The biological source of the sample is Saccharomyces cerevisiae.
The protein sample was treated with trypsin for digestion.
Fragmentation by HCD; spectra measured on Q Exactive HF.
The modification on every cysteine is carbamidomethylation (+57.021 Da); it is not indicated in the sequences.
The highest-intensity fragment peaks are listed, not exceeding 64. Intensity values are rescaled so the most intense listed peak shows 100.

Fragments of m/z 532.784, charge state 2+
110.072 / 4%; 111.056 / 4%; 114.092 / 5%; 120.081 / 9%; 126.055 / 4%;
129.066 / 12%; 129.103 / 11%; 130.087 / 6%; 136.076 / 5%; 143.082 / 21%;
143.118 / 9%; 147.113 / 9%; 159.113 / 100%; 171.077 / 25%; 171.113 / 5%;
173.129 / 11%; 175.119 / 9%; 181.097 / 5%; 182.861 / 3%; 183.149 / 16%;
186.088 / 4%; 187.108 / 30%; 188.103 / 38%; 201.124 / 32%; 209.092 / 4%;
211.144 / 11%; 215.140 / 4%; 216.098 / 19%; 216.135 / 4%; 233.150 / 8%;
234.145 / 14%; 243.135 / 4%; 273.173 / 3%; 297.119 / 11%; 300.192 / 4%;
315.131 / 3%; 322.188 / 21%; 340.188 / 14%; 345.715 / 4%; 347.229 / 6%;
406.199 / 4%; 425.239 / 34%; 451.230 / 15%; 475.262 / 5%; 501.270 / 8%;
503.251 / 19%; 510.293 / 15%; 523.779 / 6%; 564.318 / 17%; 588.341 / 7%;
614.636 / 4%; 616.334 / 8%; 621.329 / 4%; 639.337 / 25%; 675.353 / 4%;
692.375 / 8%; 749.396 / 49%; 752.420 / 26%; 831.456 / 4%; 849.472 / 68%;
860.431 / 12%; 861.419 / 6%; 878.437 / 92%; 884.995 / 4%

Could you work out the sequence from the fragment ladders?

With a charge of 2+, the precursor at m/z 532.784 amounts to 1063.553 Da as a neutral molecule.

From a start of water plus a proton (19.018), the y ions read from the C-terminal end:
y1 147.113: +128.095 = K
y2 234.145: +87.032 = S
y3 347.229: +113.084 = L/I
y4 510.293: +163.064 = Y
y5 639.337: +129.044 = E
y6 752.420: +113.083 = L/I
y7 849.472: +97.052 = P
From the last y ion up to MH+: 215.09 = perhaps N + T, or Q + S (order unknown)

Sequence with mass gaps: [215.09]PLEYLSK. I and L are not distinguished.

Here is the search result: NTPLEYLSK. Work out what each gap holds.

Gap 215.09 -> NT (215.091)
The peptide's calculated mass is 1063.555 Da.

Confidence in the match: very strong
Peak annotations:
147.113 y1
234.145 y2
347.229 y3
510.293 y4
639.337 y5
752.420 y6
849.472 y7
425.239 y7²⁺
216.098 b2
129.103 y1-H2O
130.087 y1-NH3
216.135 y2-H2O
621.329 y5-H2O
831.456 y7-H2O
188.103 a2
523.779 p-H2O²⁺
340.188 int. PLE
406.199 int. LEY
503.251 int. PLEY
616.334 int. PLEYL
136.076 immonium Y